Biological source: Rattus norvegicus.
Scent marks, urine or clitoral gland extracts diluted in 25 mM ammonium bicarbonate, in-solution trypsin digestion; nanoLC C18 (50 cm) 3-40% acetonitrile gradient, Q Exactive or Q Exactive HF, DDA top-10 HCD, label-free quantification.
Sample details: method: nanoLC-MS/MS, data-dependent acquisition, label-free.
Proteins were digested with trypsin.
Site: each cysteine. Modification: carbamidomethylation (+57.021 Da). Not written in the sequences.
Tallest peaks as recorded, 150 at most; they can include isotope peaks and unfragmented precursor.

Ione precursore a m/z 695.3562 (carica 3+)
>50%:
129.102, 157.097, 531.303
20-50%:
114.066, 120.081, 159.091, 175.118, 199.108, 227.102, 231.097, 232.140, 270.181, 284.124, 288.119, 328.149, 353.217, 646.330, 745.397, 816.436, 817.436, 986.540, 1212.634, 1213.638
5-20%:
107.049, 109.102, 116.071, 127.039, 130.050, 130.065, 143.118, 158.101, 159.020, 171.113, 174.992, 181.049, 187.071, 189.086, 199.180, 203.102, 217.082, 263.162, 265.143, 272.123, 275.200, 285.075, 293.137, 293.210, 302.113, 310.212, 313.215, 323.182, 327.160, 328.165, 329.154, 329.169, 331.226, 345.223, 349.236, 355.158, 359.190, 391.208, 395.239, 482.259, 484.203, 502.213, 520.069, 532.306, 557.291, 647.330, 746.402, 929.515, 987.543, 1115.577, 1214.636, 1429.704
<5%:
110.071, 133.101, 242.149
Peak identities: y_1 +R at 175.118, y_2 +G at 232.140, y_3 +I at 345.223, y_4 +W at 531.303, y_5 +D at 646.330, y_6 +V at 745.397, y_7 +A at 816.436, y_8 +L at 929.515, y_9 +G at 986.540, y_10 +E at 1115.577, y_11 +P at 1212.634, b_1 +(+43.01)-L at 157.097, b_2 +I at 270.181, b_5 +TEG at 557.291, b_3-18 at 353.217, b_4-18 at 482.259, a_1 at 129.102, int. GL-28 at 143.118, int. GL at 171.113, int. EG at 187.071, int. DT-28 at 189.086, int. TP at 199.108, int. TE-28 at 203.102, int. DT at 217.082, int. PE at 227.102, int. TE at 231.097, int. GLA at 242.149, int. GVD at 272.123, int. PEG at 284.124, int. TEG at 288.119, int. DW at 302.113, int. TPE at 328.149, imm. W at 159.091, b_1 iso1 at 158.101, int. TPE iso1 at 329.154, y_4 iso1 at 532.306, y_5 iso1 at 647.330, y_6 iso1 at 746.402, y_7 iso1 at 817.436, y_9 iso1 at 987.543, y_11 iso1 at 1213.638, y_11 iso2 at 1214.636
First choice: (+43.01)-LITEGVDTPEGLAVDWIGR - high
Modifications: carbamylation on the N-terminus; Elemental formula: C92H146N24O31; Monoisotopic mass: 2083.0586 Da; Intensity explained: 71%; Protein's organism: Rattus norvegicus